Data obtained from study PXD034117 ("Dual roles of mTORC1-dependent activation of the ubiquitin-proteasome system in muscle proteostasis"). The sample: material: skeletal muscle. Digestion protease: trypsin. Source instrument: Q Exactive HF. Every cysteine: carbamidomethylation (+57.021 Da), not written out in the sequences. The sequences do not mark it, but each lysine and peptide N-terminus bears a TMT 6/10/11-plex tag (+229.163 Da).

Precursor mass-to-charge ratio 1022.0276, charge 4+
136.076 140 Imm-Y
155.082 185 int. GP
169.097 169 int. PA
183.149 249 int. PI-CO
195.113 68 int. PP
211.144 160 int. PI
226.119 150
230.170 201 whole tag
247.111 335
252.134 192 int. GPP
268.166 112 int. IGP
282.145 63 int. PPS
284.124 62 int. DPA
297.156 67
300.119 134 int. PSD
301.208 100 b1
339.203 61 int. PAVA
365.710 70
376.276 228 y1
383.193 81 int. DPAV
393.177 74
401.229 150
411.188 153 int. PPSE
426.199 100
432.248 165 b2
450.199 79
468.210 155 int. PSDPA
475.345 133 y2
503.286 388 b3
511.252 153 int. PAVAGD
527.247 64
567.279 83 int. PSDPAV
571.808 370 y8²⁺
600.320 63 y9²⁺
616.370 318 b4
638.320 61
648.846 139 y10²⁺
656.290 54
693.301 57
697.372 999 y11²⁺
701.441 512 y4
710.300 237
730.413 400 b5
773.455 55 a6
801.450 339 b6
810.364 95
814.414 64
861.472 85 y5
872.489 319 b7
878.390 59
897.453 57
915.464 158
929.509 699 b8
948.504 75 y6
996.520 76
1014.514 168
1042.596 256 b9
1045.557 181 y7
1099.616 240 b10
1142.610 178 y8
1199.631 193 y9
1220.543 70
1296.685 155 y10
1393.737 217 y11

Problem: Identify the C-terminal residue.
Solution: Lysine (K)

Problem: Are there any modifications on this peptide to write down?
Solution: No, none.

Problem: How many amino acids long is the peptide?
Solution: It has 37 residues.

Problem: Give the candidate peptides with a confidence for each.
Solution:
  AMAINAAGIGPPSEPSDPAVAGDPIYPPGPPSCPEVK | 99%